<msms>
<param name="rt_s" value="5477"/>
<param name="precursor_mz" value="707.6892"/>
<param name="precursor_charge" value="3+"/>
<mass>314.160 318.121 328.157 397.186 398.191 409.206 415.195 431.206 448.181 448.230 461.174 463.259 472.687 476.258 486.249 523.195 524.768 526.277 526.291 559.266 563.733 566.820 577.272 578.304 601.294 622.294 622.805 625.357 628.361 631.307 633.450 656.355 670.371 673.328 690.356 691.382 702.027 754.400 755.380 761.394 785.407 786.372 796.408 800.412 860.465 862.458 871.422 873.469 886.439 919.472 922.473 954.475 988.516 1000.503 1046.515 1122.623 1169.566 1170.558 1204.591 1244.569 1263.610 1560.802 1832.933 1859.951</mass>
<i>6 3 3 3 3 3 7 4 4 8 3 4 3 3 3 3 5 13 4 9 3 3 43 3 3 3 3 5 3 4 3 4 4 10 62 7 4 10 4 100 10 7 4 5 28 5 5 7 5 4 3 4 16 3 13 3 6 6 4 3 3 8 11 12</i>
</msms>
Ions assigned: {"448.23": "y3 +LC(cam)R", "577.27": "y4 +E", "690.36": "y5 +L", "761.39": "y6 +A", "860.47": "y7 +V", "988.52": "y8 +Q", "1204.59": "y10 +ES", "1560.80": "y13 +KDL", "1859.95": "y16 +DAL", "448.18": "b4", "1046.52": "b9", "631.31": "b11 2+ +SQ", "318.12": "y2-NH3", "431.21": "y3-NH3", "559.27": "y4-H2O", "673.33": "y5-NH3", "486.25": "y8-NH3 2+", "786.37": "b7-H2O", "1244.57": "b11-NH3", "622.29": "b11-H2O 2+", "702.03": "prec-NH3 3+"}
Suggested sequence: NFDALKDLESQVALELC(cam)R, probability 0.99
Elemental formula: C91H149N25O31S
Mass error: -5.4 ppm
Matched intensity: 63%
Bonds covered: 11 of 17
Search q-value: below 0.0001
Source protein: VWFA domain-containing protein (A0A8C9XHF1)
Location: 967-984
Neutral mass: 2120.046 Da

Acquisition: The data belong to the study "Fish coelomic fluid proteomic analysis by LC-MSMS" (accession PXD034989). Enzyme: trypsin. Recorded on timsTOF Pro.